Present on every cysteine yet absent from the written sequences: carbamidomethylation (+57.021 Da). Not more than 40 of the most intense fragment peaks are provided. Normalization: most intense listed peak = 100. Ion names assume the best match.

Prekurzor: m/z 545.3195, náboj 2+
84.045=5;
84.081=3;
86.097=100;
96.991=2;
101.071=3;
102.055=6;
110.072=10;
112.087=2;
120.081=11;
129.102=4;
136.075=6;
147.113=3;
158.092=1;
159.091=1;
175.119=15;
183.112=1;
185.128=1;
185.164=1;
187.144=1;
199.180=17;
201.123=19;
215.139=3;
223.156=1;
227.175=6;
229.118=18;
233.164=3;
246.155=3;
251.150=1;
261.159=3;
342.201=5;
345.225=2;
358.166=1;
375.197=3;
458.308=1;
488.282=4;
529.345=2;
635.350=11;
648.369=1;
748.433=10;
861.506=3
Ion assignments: 84.045 (E-H2O immonium); 86.097 (L/I immonium); 102.055 (E immonium); 112.087 (R-NH3 immonium); 120.081 (F immonium); 158.092 (y1-NH3); 175.119 (y1); 185.128 (int(LA)); 199.180 (int(LL-CO)); 201.123 (a2); 227.175 (int(LL)); 229.118 (b2); 233.164 (int(LF-CO)); 261.159 (int(LF)); 342.201 (b3); 375.197 (y3); 488.282 (y4); 635.350 (y5); 748.433 (y6)
Peptide: DLLLFLAER (0.99)
Modifications: none | Precursor error: +1.3 ppm | Matched intensity: 81% | Bonds covered: 6 of 8 | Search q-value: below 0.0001 | Protein: Coiled-coil domain-containing protein 22 (CCDC22, O60826) | Location: 99-107 | Protein's organism: Homo sapiens

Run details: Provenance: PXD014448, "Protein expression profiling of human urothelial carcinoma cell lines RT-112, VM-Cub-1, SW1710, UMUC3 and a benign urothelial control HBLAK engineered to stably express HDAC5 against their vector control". The sample originates from Homo sapiens. Sample details: strain: VM-CUB-1; material: cultured cells; genotype: HDAC5 overexpression (lentiviral); health: urothelial carcinoma; medium: DMEM GlutaMAX with 10% fetal calf serum. Protease: trypsin. These are HCD spectra acquired on Q Exactive.